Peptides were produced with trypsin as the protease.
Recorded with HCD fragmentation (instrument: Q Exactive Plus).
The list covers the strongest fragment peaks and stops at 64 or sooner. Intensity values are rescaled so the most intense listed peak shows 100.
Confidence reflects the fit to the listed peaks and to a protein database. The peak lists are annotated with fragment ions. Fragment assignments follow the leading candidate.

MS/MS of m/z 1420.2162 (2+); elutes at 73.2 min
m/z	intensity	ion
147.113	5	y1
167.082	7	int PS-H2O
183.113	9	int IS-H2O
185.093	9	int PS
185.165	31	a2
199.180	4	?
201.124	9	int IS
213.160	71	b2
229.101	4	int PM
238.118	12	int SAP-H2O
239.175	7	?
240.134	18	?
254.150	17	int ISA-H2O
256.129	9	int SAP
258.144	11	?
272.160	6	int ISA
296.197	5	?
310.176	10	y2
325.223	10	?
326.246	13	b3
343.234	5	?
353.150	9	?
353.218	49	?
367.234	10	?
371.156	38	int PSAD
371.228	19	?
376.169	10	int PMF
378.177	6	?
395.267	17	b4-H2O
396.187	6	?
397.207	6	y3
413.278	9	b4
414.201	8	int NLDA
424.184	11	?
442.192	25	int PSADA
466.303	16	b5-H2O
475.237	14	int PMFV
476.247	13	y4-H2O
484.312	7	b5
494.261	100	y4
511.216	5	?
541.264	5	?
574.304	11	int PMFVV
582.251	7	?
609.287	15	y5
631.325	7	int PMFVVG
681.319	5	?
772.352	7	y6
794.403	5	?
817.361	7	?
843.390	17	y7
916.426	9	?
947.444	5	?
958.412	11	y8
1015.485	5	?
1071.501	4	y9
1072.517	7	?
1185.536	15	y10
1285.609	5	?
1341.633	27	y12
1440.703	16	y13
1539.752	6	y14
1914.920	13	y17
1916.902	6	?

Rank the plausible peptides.
VIISAPSADAPMFVVGVNLDAYDPSYK
Conf.: 0.99

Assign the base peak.
Identity of m/z 494.261: y4 - the last 4 residues (PSYK), charge 1+.